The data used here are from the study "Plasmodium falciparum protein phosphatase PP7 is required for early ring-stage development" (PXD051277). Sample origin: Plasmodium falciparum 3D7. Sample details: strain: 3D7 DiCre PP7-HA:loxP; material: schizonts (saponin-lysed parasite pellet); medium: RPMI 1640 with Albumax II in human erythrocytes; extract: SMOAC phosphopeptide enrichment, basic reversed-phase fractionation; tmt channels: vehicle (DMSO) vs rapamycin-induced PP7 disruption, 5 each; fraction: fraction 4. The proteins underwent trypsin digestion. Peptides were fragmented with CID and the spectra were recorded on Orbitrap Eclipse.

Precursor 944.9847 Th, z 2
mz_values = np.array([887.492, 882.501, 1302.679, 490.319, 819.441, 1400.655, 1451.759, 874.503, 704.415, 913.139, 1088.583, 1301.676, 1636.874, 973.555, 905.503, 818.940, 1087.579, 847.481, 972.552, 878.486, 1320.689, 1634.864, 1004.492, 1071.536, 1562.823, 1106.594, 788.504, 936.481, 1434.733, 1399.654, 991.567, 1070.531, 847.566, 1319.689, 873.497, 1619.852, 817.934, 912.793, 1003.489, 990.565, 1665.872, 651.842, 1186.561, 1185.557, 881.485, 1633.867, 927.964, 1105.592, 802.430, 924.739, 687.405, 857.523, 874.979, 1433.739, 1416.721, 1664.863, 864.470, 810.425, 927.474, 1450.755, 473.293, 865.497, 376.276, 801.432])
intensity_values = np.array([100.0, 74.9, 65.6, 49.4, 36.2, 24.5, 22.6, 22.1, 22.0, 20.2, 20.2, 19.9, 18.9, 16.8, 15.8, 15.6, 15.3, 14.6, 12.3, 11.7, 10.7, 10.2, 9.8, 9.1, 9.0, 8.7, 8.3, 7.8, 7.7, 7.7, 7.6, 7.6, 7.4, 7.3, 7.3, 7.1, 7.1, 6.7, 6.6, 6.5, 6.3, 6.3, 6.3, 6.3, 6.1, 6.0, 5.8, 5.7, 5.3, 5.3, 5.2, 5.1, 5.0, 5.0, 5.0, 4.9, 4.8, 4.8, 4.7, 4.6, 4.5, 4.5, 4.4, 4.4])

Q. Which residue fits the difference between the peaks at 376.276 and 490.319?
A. For a gap of 114.043, the match is asparagine (N), with residue mass 114.043.

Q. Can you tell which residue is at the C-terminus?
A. The residue is lysine (K).

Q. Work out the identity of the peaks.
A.
376.276 y1 +K(tmt)
490.319 y2 +N
704.415 y4 +VD
819.441 y5 +D
788.504 b3 +(tmt)-SNK(tmt)
1070.531 b5 +S(ph)D
1185.557 b6 +D
1399.654 b8 +VD
473.293 y2-NH3
801.432 y5-H2O
1003.489 y7-H3PO4
857.523 b4-H3PO4
972.552 b5-H3PO4
1087.579 b6-H3PO4
1301.676 b8-H3PO4
936.481 p-NH3²⁺
1071.536 b5 13C
1088.583 b6-H3PO4 13C
1186.561 b6 13C

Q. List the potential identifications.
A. (tmt)-SNK(tmt)S(ph)DDVDNK(tmt)
P(correct): 98%

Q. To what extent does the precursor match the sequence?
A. Calc. m/z 944.9847, error 0.0 ppm.